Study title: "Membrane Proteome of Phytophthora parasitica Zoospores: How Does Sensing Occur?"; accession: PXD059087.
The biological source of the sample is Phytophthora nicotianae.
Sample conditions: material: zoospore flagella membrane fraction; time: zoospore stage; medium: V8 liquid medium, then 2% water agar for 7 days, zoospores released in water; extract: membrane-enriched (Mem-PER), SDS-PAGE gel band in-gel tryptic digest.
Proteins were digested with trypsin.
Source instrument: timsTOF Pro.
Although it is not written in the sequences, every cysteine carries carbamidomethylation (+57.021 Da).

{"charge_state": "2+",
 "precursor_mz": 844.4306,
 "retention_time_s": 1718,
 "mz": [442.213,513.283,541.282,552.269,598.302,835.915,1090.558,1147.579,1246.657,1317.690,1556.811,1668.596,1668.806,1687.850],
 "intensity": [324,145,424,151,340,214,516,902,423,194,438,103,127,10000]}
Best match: MPAAAVGPDVQVVYDR
Assignment confidence: 90%
Mods: none; Precursor error: +4.0 ppm; Measured neutral mass: 1686.847 Da; Residues the ladder does not order: P2-A4, P8-R16
Peak identities: {"y9+": 1090.558, "y10+": 1147.579, "y11+": 1246.657, "y12+": 1317.690, "y15+": 1556.811, "b5+": 442.213, "b6+": 541.282, "b7+": 598.302, "a6+": 513.283, "parent-NH3++": 835.915, "parent+": 1687.850}